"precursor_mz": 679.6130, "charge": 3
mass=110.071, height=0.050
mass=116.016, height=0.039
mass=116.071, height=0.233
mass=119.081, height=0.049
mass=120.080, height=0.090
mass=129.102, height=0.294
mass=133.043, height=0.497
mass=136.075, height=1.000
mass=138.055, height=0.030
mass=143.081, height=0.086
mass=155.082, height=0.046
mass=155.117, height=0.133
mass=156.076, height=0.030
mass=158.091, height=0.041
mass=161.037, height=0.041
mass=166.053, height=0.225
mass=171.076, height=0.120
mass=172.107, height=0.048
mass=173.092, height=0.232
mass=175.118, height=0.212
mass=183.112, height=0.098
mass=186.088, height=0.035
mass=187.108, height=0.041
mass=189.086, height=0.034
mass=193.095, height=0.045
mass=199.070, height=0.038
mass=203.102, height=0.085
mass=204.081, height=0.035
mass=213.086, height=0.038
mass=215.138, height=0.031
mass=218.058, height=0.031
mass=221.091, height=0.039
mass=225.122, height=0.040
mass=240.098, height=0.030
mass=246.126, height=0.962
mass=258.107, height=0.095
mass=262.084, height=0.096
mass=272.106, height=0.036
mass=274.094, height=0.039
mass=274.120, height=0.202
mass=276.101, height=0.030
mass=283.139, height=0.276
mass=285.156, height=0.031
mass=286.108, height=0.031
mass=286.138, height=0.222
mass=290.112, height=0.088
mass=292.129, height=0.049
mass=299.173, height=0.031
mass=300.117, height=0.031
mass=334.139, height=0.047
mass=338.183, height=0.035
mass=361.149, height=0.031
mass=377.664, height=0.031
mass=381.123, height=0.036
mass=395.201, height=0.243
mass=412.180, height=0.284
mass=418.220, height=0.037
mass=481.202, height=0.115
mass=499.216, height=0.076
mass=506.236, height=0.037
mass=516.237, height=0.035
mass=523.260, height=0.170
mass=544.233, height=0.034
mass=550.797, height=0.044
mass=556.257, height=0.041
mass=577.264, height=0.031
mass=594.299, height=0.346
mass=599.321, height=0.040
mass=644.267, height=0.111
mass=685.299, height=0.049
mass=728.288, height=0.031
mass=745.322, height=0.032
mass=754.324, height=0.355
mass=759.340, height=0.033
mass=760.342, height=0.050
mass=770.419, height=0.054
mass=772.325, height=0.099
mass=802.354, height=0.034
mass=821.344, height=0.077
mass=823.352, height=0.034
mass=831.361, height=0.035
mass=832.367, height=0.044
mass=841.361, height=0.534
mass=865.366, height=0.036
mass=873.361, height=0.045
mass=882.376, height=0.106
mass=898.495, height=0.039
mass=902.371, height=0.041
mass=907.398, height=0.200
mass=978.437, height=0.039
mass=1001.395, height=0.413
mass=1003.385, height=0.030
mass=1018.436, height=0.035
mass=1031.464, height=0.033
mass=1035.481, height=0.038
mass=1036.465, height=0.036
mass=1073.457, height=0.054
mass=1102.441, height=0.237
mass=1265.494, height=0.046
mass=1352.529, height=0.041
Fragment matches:
133.04 a1
136.08 immonium Y
155.08 internal PG
158.09 y1-NH3
175.12 y1
186.09 internal GQ
193.10 internal GY-CO
221.09 internal GY
240.10 internal QE-H2O
246.13 a2
258.11 internal QE
262.08 internal TC(cam)
274.12 b2
283.14 internal PGQ
338.18 y2
377.66 y6++
395.20 y3
412.18 y7-H2O++
499.22 internal PGQES
506.24 y4-NH3
523.26 y4
556.26 b5
577.26 y5-NH3
594.30 y5
685.30 b6
754.32 y6
772.33 b7
823.35 y7-H2O
841.36 y7
873.36 y15-H2O++
882.38 y15++
1001.40 y8
1018.44 b9-H2O
1102.44 y9
1265.49 y10
1352.53 y11
Candidates, best first:
#1 C(cam)LPGQESYTC(cam)SC(cam)AQGYR 0.99
Molecular formula: C82H125N25O30S3
Calculated mass: 2035.8186 Da
Precursor error: -0.7 ppm
Taxon: Homo sapiens
Observed mass: 2035.817 Da

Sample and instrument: Species of origin: Homo sapiens. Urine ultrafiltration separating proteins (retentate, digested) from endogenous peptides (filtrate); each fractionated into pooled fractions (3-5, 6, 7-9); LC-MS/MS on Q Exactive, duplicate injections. Conditions of this sample: material: urine; clinical group: healthy; extract: protein fraction (ultrafiltration retentate, digested); fraction: fraction 3-5; method: LC-MS/MS, Q Exactive. MS2 fragmentation method: HCD.